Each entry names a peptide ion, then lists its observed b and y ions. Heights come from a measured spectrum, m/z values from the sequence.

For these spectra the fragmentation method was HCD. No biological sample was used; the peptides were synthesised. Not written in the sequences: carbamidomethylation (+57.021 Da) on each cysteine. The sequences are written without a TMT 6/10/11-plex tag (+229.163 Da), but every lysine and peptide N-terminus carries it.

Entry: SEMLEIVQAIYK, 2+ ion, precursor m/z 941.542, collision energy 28
317.202 17 b1
376.276 65 y1
446.245 44 b2
539.339 78 y2
577.285 36 b3
652.423 36 y3
690.369 41 b4
723.460 39 y4
819.412 73 b5
851.519 61 y5
932.496 100 b6
950.587 58 y6
1031.564 48 b7
1063.671 31 y7
1159.623 31 b8
1192.714 24 y8
1230.660 27 b9
1305.798 17 y9
1343.744 19 b10
1436.838 8 y10
1506.807 7 b11

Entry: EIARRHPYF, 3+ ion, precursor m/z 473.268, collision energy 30
166.086 27 y1
329.150 35 y2
350.221 15 b4²⁺
359.213 35 b1
426.202 85 y3
428.272 100 b5²⁺
472.297 12 b2
496.801 35 b6²⁺
530.296 58 y8²⁺
543.334 8 b3
563.261 15 y4
699.435 4 b4
719.362 12 y5

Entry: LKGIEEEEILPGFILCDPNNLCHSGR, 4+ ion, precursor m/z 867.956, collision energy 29
175.119 2 y1
232.140 4 y2
319.172 8 y3
422.198 1 y7²⁺
435.812 2 b4²⁺
456.231 8 y4
479.220 1 y8²⁺
500.334 6 b5²⁺
519.242 5 y13³⁺
527.746 37 y9²⁺
564.855 4 b6²⁺
585.259 5 y10²⁺
616.262 10 y5
629.376 9 b7²⁺
665.275 5 y11²⁺
693.898 55 b8²⁺
721.817 6 y12²⁺
729.346 5 y6
750.440 78 b9²⁺
778.359 1 y13²⁺
806.982 100 b10²⁺
843.389 5 y7
855.508 2 b11²⁺
880.404 1 y15²⁺
884.019 23 b12²⁺
928.930 9 y16²⁺
957.553 18 b13²⁺
985.472 1 y17²⁺
1014.095 10 b14²⁺
1054.485 47 y9
1070.637 3 b15²⁺
1169.512 14 y10
1208.166 6 b17²⁺
1257.745 1 b7
1329.542 20 y11
1386.788 4 b8
1442.626 12 y12
1499.872 7 b9
1555.710 2 y13
1612.956 14 b10
1856.853 2 y16

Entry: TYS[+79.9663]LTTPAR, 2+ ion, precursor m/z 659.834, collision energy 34
175.119 100 y1
331.218 44 b1
343.209 69 y3
444.257 29 y4
494.281 21 b2
545.304 23 y5
658.388 41 y6